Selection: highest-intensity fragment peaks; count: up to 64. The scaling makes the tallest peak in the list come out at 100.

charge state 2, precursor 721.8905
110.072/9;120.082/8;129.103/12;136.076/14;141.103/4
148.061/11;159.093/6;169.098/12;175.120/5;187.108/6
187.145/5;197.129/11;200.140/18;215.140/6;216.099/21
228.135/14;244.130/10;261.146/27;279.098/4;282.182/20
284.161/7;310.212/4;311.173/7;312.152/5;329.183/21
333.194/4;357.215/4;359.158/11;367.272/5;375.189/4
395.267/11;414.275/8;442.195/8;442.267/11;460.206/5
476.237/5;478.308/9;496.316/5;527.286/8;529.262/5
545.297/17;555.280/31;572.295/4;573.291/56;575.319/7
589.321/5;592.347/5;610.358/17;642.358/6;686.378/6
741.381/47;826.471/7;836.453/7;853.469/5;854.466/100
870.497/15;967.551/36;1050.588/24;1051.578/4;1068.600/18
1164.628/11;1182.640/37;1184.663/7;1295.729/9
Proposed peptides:
1) KDDTIPAILTNIE, 99%
Modifications: none; Formula: C63H107N15O23; Theoretical neutral mass: 1441.7664 Da; Error: +0.0 ppm; From protein: Methionine aminopeptidase (map, A0A7H8U8Z3); Organism: Enterobacter cloacae; Observed mass: 1441.766 Da; Order not fixed by the main ion series: K1-D2, P6-A7
Matched peaks:
141.103	int. PA-CO
148.061	y1
169.098	int. PA
187.145	int. TI-CO
197.129	int. TI-H2O
200.140	int. NI-CO
215.140	int. TI
216.099	int. TN
228.135	int. NI
244.130	b2
261.146	y2
282.182	int. IPA
311.173	int. LTN-H2O
329.183	int. LTN
359.158	b3
375.189	y3
395.267	int. IPAI
442.195	b4-H2O
442.267	int. ILTN
460.206	b4
476.237	y4
496.316	int. PAILT
545.297	a5
555.280	b5-H2O
572.295	y5-NH3
573.291	b5
589.321	y5
610.358	int. PAILTN
741.381	b7
826.471	a8
836.453	b8-H2O
853.469	y8-NH3
854.466	b8
870.497	y8
967.551	b9
1050.588	b10-H2O
1051.578	b10-NH3
1068.600	b10
1164.628	b11-H2O
1182.640	b11
1295.729	b12

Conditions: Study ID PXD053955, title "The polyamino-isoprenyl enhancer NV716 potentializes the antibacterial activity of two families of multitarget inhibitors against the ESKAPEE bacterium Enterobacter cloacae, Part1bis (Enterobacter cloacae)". The sample derives from Enterobacter cloacae. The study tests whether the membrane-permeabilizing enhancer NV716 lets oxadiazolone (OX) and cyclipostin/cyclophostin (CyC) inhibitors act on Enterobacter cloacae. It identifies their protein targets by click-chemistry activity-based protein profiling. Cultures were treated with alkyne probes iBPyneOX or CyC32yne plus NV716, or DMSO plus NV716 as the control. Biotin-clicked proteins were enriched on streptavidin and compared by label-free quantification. The peptides come from proteins digested with trypsin. Acquisition was done on Q Exactive Plus. The software merged each recognised isotope cluster into one peak at charge 1.